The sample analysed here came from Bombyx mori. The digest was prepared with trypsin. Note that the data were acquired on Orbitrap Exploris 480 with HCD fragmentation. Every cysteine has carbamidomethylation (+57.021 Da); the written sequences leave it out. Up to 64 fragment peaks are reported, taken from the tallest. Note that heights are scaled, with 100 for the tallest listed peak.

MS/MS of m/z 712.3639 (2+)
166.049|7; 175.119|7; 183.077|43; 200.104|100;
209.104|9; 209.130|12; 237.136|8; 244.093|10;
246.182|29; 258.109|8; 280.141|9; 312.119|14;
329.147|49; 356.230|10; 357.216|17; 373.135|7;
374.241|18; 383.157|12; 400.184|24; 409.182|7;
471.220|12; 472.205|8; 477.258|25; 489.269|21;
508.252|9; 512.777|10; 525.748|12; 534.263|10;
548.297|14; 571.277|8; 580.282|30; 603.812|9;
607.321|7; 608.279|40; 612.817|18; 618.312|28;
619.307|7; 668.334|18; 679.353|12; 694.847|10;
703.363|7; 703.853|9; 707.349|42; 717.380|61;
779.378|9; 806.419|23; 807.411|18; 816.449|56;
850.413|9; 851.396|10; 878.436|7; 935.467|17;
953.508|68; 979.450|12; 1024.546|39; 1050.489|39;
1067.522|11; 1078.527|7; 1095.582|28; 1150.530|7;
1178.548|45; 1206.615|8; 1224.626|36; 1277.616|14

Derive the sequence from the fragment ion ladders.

The precursor ion at m/z 712.3639 carries charge 2+, so its neutral mass is 1422.713 Da.

For the y series, read from the C-terminus and start from water plus a proton (19.018):
y2 246.182: +227.164 = possibly K + V
y3 374.241: +128.059 = Q
y4 489.269: +115.028 = D
y5 618.312: +129.043 = E
y6 717.380: +99.068 = V
y7 816.449: +99.069 = V
y8 953.508: +137.059 = H
y9 1024.546: +71.038 = A
y10 1095.582: +71.036 = A
y11 1224.626: +129.044 = E
From the final y ion to the full peptide (MH+): 199.09 = possibly A + Q

b series | from N-terminus | start H+ (1.007):
b2 200.104: +199.097 = possibly A + Q
b3 329.147: +129.043 = E
b4 400.184: +71.037 = A
b5 471.220: +71.036 = A
b6 608.279: +137.059 = H
b7 707.349: +99.070 = V
b8 806.419: +99.070 = V
b9 935.467: +129.048 = E
b10 1050.489: +115.022 = D
b11 1178.548: +128.059 = Q
b12 1277.616: +99.068 = V
Interval from the last b ion to the full peptide (MH+ less H2O): 128.09 = K

Together the steps give <199.097>EAAHVVEDQVK, with each open stretch written as its mass.

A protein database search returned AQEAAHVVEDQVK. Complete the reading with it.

Gap 199.097 -> AQ (199.096)
The peptide's calculated mass is 1422.710 Da.

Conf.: 0.99
Ions assigned: 200.104 (b2); 953.508 (y8); 717.380 (y6); 816.449 (y7); 329.147 (b3); 1178.548 (b11); 183.077 (b2-17); 707.349 (b7); 608.279 (b6); 1024.546 (y9); 1050.489 (b10); 1224.626 (y11); 580.282 (a6); 246.182 (y2); 618.312 (y5); 1095.582 (y10); 477.258 (y8^2); 400.184 (b4); 806.419 (b8); 489.269 (y4); 612.817 (y11^2); 668.334 (y12-17^2); 374.241 (y3); 935.467 (b9); 357.216 (y3-17); 548.297 (y10^2); 312.119 (b3-17); 1277.616 (b12); 471.220 (b5); 383.157 (b4-17); 525.748 (b10^2); 679.353 (a7); 244.093 (int(DQ)); 356.230 (y3-18); 512.777 (y9^2); 603.812 (y11-18^2); 280.141 (int(AAH)); 209.104 (int(AH)); 703.853 (precursor-17^2); 1206.615 (y11-18); 258.109 (int(QE)); 237.136 (int(HV)); 472.205 (int(VEDQ)); 703.363 (precursor-18^2); 373.135 (int(EDQ)); 409.182 (int(EAAH))